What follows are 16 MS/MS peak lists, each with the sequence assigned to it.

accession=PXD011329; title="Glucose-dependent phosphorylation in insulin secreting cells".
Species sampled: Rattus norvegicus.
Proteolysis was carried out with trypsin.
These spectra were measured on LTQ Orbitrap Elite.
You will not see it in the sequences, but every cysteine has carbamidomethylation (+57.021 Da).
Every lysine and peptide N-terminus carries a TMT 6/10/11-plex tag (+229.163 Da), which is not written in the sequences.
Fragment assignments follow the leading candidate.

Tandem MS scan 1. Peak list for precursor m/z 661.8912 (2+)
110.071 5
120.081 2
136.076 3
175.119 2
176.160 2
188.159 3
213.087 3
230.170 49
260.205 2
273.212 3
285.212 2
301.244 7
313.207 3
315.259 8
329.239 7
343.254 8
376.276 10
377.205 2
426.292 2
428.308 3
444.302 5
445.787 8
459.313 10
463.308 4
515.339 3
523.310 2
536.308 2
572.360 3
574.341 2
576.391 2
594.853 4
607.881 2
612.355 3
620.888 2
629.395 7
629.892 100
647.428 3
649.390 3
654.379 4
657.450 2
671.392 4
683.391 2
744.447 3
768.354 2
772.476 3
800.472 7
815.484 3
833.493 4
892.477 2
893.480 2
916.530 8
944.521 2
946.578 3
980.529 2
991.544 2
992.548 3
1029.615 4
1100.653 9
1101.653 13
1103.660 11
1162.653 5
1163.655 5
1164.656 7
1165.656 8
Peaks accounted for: whole tag = 230.170; a1 = 315.259; b1 = 343.254; y1 = 376.276; b2-18 = 426.292; b2 = 444.302; y2-64 = 459.313; b3 = 515.339; y2 = 523.310; b4 = 572.360; y3-64 = 574.341; parent-64^2 = 629.892; y5-64 = 744.447; a6 = 772.476; b6 = 800.472; y6-64 = 815.484; y7-64 = 916.530; y7 = 980.529
Proposed peptide: ITAGLDM[Oxidation]K
Chance of being right: 90%
Mods: oxidation on M7
Chemical formula: C52[13C]8H105N11[15N]2O17S
Mass error: -0.2 ppm
Explained intensity: 55%
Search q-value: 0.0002
Taxon: Rattus norvegicus
Measured neutral mass: 1321.768 Da
Order not shown by the fragments: L5-D6

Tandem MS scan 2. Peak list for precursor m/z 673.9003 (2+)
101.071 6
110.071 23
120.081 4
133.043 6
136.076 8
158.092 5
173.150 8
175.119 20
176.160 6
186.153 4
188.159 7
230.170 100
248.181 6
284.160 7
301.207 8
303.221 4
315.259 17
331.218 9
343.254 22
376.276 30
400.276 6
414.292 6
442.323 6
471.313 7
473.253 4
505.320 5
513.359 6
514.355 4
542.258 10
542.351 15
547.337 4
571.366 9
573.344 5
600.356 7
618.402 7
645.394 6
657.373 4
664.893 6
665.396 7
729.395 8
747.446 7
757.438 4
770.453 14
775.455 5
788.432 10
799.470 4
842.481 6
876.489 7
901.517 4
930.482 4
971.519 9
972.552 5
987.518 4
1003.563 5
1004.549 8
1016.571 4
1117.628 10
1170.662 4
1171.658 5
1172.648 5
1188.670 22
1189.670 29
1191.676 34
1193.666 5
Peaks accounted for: imm. Q = 101.071; whole tag = 230.170; a1 = 315.259; b1 = 343.254; y1 = 376.276; b2 = 471.313; y2 = 505.320; b3 = 600.356; y3 = 618.402; parent-18^2 = 664.893; parent-18^2 M+1 = 665.396; b4 = 729.395; y4 = 747.446; b5 = 842.481; y5 = 876.489; b6 = 971.519; y6-17 = 987.518; y6 = 1004.549
Proposed peptide: LQEELEK
Chance of being right: 99%
Mods: only the fixed ones
Chemical formula: C54[13C]8H105N11[15N]2O19
Mass error: +0.1 ppm
Explained intensity: 41%
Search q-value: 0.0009
Measured neutral mass: 1345.786 Da
Order not shown by the fragments: none

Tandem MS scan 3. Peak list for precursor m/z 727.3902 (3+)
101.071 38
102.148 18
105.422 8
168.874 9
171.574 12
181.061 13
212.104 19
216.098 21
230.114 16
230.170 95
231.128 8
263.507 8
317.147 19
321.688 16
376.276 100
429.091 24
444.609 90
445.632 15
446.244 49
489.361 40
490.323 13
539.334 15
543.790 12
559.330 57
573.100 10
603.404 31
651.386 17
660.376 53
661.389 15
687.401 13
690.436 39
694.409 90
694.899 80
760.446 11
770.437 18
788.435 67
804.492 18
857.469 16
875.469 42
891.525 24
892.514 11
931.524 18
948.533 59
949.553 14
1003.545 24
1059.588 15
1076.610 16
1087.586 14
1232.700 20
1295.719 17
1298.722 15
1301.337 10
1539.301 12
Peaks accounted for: imm. Q = 101.071; TQ-18 internal = 212.104; QS internal = 216.098; TQ internal = 230.114; whole tag = 230.170; TQS internal = 317.147; y1 = 376.276; b2 = 446.244; y2 = 489.361; b3 = 559.330; y3 = 603.404; b4 = 660.376; y4 = 690.436; a5 = 760.446; b5 = 788.435; b6 = 875.469; y7 = 948.533
Proposed peptide: SELTQSQTQGSNSNLK
Chance of being right: 99%
Mods: only the fixed ones
Chemical formula: C84[13C]8H156N24[15N]2O34
Mass error: +0.1 ppm
Explained intensity: 50%
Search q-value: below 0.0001
Measured neutral mass: 2179.149 Da
Order not shown by the fragments: S1-E2, Q7-Q9, G10-N12

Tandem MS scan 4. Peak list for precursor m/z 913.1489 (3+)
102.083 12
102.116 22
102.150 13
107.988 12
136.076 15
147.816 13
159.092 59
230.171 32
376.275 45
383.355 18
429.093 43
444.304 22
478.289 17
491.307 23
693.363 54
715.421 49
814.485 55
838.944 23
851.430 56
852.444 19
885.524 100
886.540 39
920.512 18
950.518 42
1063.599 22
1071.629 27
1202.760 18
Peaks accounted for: imm. W = 159.092; whole tag = 230.171; y1 = 376.275; y2 = 491.307; y4 = 693.363; b5 = 715.421; b6 = 814.485; y6 = 851.430; b7 = 885.524; y7 = 950.518; y8 = 1063.599
Proposed peptide: LGISDVAWSSDSNLLVSASDDK
Chance of being right: 90%
Mods: only the fixed ones
Chemical formula: C113[13C]8H195N27[15N]2O42
Mass error: +0.9 ppm
Explained intensity: 62%
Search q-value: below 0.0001
Taxon: Rattus norvegicus
Measured neutral mass: 2736.425 Da
Order not shown by the fragments: L1-D5, W8-L14, S17-A18, S19-D20

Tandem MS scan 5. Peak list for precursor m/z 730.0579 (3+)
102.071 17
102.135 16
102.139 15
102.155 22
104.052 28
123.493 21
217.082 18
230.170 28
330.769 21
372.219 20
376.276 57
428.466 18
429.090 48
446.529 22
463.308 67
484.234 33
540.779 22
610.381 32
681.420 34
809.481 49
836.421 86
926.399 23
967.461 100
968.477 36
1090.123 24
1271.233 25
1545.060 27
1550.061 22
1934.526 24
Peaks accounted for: imm. M = 104.052; TD internal = 217.082; whole tag = 230.170; y1 = 376.276; y2 = 463.308; y3 = 610.381; y4 = 681.420; y6 = 809.481; b6 = 836.421; b7 = 967.461
Proposed peptide: STTTTDMIAEVGAAFSK
Chance of being right: 90%
Mods: only the fixed ones
Chemical formula: C89[13C]8H160N20[15N]2O32S
Mass error: +0.9 ppm
Explained intensity: 52%
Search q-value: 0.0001
Measured neutral mass: 2187.152 Da
Order not shown by the fragments: S1-D6, I8-V11, G12-A13

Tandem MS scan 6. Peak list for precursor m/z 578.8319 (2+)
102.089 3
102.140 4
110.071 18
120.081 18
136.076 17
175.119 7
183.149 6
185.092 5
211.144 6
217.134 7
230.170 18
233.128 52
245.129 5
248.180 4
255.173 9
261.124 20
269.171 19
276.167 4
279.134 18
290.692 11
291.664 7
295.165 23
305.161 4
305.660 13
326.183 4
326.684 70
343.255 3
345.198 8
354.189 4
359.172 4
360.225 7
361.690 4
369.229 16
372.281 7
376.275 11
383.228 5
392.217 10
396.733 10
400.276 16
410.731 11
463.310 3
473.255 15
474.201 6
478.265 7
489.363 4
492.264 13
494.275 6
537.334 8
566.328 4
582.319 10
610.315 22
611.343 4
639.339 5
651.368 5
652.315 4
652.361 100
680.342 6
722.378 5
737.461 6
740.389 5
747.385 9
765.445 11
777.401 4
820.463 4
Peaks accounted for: imm. H = 110.071; imm. Y = 136.076; whole tag = 230.170; y2 = 295.165; b4^2 = 326.684; a2 = 372.281; b5^2 = 383.228; y3 = 392.217; b2 = 400.276; b3 = 537.334; b4 = 652.361; b5 = 765.445
Proposed peptide: GLHDIPYL
Chance of being right: 95%
Mods: only the fixed ones
Chemical formula: C52[13C]4H86N11[15N]O14
Mass error: +0.1 ppm
Explained intensity: 40%
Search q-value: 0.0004
Taxon: Rattus norvegicus
Measured neutral mass: 1155.649 Da
Order not shown by the fragments: G1-L2, Y7-L8

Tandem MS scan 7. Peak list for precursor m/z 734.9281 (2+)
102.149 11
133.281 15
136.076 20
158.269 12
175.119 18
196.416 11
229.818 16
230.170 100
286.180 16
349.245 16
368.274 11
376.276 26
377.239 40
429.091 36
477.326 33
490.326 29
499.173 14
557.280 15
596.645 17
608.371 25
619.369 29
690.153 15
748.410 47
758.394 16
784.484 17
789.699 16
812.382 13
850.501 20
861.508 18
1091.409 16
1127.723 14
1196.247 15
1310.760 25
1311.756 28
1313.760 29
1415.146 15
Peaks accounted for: whole tag = 230.170; a1 = 349.245; y1 = 376.276; b1 = 377.239; y2 = 477.326; b2 = 490.326; y3 = 608.371; b3 = 619.369; b4 = 748.410; y5 = 850.501; b5 = 861.508
Proposed peptide: FLEEIMTK
Chance of being right: 99%
Mods: only the fixed ones
Chemical formula: C62[13C]8H115N11[15N]2O18S
Mass error: +0.2 ppm
Explained intensity: 47%
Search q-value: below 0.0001
Taxon: Rattus norvegicus
Measured neutral mass: 1467.842 Da
Order not shown by the fragments: none

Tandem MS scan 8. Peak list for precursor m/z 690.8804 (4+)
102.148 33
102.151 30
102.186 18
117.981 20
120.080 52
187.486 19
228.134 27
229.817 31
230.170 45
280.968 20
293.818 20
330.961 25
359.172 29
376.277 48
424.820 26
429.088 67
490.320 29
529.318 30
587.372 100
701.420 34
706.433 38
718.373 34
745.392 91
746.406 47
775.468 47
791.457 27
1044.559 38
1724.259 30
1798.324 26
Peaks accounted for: imm. F = 120.080; whole tag = 230.170; PFN internal = 359.172; y1 = 376.277; y2 = 490.320; b3 = 529.318; y3 = 587.372; y4 = 701.420; b5 = 745.392; b8 = 1044.559
Proposed peptide: IEGSEPTTPFNLFIGNLNPNK
Chance of being right: 90%
Mods: only the fixed ones
Chemical formula: C120[13C]8H200N28[15N]2O37
Mass error: +0.9 ppm
Explained intensity: 46%
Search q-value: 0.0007
Taxon: Rattus norvegicus
Measured neutral mass: 2759.492 Da
Order not shown by the fragments: I1-G3, S4-E5, P6-T8, P9-L17

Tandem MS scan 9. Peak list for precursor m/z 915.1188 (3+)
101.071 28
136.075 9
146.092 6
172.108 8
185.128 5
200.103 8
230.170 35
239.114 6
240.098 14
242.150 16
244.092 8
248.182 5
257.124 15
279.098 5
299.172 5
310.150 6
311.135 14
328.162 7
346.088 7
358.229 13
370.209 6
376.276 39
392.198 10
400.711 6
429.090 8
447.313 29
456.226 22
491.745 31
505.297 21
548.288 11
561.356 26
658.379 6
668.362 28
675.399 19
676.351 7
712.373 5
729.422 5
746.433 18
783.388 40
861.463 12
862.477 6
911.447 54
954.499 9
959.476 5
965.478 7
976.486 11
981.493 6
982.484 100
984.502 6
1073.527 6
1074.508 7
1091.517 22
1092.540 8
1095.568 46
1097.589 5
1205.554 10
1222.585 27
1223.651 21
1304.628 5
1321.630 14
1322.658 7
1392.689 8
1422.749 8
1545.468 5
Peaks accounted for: imm. Q = 101.071; imm. Y = 136.075; QA-28 internal = 172.108; AL internal = 185.128; QA internal = 200.103; whole tag = 230.170; LQ internal = 242.150; DQ internal = 244.092; QQ internal = 257.124; YD internal = 279.098; QAV internal = 299.172; QQA internal = 328.162; DDD internal = 346.088; b1 = 358.229; LQQ internal = 370.209; y1 = 376.276; y2 = 447.313; b2 = 505.297; y3 = 561.356; y4-17 = 658.379; b3 = 668.362; y4 = 675.399; y5 = 746.433; b4 = 783.388; y6 = 861.463; b5 = 911.447; y7 = 976.486; b6 = 982.484; y8 = 1091.517; b7 = 1095.568; y10 = 1321.630
Proposed peptide: QFYDQALQQAVMDDDANNAK
Chance of being right: 99%
Mods: only the fixed ones
Chemical formula: C112[13C]8H185N29[15N]2O40S
Mass error: +0.8 ppm
Explained intensity: 68%
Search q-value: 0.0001
Measured neutral mass: 2742.335 Da
Order not shown by the fragments: Q8-A10, V11-M12

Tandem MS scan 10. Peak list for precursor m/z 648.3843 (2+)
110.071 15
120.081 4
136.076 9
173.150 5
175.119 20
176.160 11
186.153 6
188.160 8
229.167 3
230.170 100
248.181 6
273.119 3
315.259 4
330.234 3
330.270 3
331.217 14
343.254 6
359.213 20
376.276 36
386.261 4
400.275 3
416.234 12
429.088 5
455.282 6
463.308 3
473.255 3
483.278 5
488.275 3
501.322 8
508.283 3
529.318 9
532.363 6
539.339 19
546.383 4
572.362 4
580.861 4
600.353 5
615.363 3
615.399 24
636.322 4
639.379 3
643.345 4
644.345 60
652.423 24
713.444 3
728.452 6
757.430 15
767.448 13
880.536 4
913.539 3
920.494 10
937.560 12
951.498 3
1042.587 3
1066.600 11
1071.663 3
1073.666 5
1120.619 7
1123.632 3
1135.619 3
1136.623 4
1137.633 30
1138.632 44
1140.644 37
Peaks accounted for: imm. Y = 136.076; whole tag = 230.170; a1 = 331.217; b1 = 359.213; y1 = 376.276; b2 = 416.234; a3 = 501.322; b3 = 529.318; y2 = 539.339; parent-18^2 = 639.379; b4 = 644.345; y3 = 652.423; b5 = 757.430; y4 = 767.448; y5 = 880.536; b6 = 920.494; y6 = 937.560
Proposed peptide: EGLDIYK
Chance of being right: 99%
Mods: only the fixed ones
Chemical formula: C54[13C]8H100N10[15N]2O17
Mass error: +0.2 ppm
Explained intensity: 51%
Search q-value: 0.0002
Taxon: Rattus norvegicus
Measured neutral mass: 1294.754 Da
Order not shown by the fragments: none

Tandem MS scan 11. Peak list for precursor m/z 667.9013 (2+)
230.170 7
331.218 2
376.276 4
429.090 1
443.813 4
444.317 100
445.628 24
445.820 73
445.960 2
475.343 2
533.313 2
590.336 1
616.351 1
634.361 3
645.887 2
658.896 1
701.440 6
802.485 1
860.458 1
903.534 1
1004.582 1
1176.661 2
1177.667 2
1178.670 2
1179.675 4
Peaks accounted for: whole tag = 230.170; b1 = 331.218; y1 = 376.276; y2 = 475.343; b3 = 533.313; b4-18 = 616.351; b4 = 634.361; parent-18^2 = 658.896; y4 = 701.440; y5 = 802.485; b6 = 860.458; y6 = 903.534; y7 = 1004.582
Proposed peptide: TTTTPEVK
Chance of being right: 90%
Mods: only the fixed ones
Chemical formula: C53[13C]8H105N11[15N]2O19
Mass error: +1.6 ppm
Explained intensity: 13%
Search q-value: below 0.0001
Taxon: Rattus norvegicus
Measured neutral mass: 1333.788 Da
Order not shown by the fragments: P5-E6

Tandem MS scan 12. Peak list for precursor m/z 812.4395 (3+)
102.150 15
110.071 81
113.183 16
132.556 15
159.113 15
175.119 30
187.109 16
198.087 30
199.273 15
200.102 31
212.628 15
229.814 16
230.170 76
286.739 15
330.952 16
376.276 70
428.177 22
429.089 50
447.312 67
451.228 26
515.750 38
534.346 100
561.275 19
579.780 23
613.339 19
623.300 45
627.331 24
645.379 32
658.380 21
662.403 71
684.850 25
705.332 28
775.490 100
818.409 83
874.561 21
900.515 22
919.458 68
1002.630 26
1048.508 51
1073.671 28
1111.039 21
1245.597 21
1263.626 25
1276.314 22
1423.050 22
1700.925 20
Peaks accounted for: SV-28 internal = 159.113; SV internal = 187.109; AQ internal = 200.102; whole tag = 230.170; y1 = 376.276; y2 = 447.312; y3 = 534.346; b3 = 561.275; y4-17 = 645.379; y4 = 662.403; b5 = 705.332; y5 = 775.490; b6 = 818.409; y6 = 874.561; b7 = 919.458; y7 = 1002.630; b8 = 1048.508; y8 = 1073.671; b10-18 = 1245.597
Proposed peptide: TDDSGLTEQSVAQVLQSAK
Chance of being right: 99%
Mods: only the fixed ones
Chemical formula: C97[13C]8H177N25[15N]2O38
Mass error: +0.4 ppm
Explained intensity: 57%
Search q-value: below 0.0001
Taxon: Rattus norvegicus
Measured neutral mass: 2434.297 Da
Order not shown by the fragments: T1-D3, S4-G5, Q9-V11

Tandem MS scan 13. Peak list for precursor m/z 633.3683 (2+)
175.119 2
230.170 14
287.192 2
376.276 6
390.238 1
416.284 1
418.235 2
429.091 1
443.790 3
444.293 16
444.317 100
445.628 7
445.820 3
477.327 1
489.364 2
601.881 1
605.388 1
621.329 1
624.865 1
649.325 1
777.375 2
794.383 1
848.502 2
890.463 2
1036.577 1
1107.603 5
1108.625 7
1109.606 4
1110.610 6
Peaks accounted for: whole tag = 230.170; b1 = 287.192; y1 = 376.276; a2 = 390.238; b2 = 418.235; y2 = 489.364; a5 = 621.329; parent-17^2 = 624.865; b5 = 649.325; b6 = 777.375; y6 = 848.502; b7 = 890.463
Proposed peptide: GMGSSQLK
Chance of being right: 90%
Mods: only the fixed ones
Chemical formula: C48[13C]8H98N12[15N]2O16S
Mass error: +0.4 ppm
Explained intensity: 19%
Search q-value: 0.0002
Taxon: Rattus norvegicus
Measured neutral mass: 1264.722 Da
Order not shown by the fragments: G3-S5

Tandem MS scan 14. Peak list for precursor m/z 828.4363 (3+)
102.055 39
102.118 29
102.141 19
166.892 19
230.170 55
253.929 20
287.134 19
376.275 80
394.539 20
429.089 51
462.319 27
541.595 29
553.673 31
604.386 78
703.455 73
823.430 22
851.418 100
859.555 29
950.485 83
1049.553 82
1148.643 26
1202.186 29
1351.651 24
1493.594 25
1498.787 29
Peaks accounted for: imm. E = 102.055; whole tag = 230.170; TGQ internal = 287.134; y1 = 376.275; y3 = 604.386; y4 = 703.455; b5 = 851.418; b6 = 950.485; b7 = 1049.553
Proposed peptide: MFVDEVVTGQECGVVLDK
Chance of being right: 90%
Mods: only the fixed ones
Chemical formula: C103[13C]8H181N23[15N]2O34S2
Mass error: +0.7 ppm
Explained intensity: 59%
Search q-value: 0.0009
Taxon: Rattus norvegicus
Measured neutral mass: 2482.287 Da
Order not shown by the fragments: M1-E5, T8-V14, L16-D17

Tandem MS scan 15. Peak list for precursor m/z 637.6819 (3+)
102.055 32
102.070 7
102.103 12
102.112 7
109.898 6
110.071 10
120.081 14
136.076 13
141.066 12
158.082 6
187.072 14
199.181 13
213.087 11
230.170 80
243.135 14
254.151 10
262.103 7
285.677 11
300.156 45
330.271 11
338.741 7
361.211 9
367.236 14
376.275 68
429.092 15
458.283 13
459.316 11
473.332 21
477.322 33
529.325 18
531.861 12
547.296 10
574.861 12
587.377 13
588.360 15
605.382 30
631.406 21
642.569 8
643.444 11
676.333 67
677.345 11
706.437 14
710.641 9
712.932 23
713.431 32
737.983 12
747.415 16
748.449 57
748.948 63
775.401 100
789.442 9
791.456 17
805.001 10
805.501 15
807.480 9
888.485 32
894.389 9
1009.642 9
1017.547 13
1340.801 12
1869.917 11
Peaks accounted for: imm. E = 102.055; whole tag = 230.170; b1 = 361.211; y1 = 376.275; y2-18 = 459.316; y2 = 477.322; b2 = 547.296; y3-18 = 587.377; y3-17 = 588.360; y3 = 605.382; b3 = 676.333; y4 = 706.437; b4 = 775.401; y5 = 807.480; b5 = 888.485
Proposed peptide: MWEVLESTTQTK
Chance of being right: 99%
Mods: only the fixed ones
Chemical formula: C79[13C]8H141N17[15N]2O26S
Mass error: +0.7 ppm
Explained intensity: 43%
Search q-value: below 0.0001
Taxon: Rattus norvegicus
Measured neutral mass: 1910.024 Da
Order not shown by the fragments: E6-S7

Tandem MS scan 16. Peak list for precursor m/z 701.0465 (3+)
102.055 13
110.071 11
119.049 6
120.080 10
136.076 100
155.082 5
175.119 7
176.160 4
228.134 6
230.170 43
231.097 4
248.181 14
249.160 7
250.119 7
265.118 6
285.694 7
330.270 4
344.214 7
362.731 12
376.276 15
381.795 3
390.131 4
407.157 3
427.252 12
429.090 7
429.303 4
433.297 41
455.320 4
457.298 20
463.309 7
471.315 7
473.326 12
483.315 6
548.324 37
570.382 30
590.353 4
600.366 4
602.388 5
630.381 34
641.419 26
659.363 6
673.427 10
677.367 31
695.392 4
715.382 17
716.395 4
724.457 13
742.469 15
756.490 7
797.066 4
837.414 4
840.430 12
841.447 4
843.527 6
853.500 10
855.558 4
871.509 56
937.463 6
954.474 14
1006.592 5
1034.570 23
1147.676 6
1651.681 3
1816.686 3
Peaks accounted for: imm. E = 102.055; imm. Y = 136.076; LN internal = 228.134; whole tag = 230.170; TE internal = 231.097; b1 = 344.214; y1 = 376.276; NYE internal = 407.157; a2 = 429.303; y2 = 433.297; b2 = 457.298; y3 = 548.324; b3 = 570.382; b4 = 641.419; y4-18 = 659.363; y4 = 677.367; b5-18 = 724.457; b5 = 742.469; y5 = 840.430; b6-18 = 853.500; b6 = 871.509; y6 = 954.474; b7 = 1034.570
Proposed peptide: NLIATEYLNYEDGK
Chance of being right: 99%
Mods: only the fixed ones
Chemical formula: C89[13C]8H151N19[15N]2O30
Mass error: +1.5 ppm
Explained intensity: 64%
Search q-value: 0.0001
Taxon: Rattus norvegicus
Measured neutral mass: 2100.118 Da
Order not shown by the fragments: none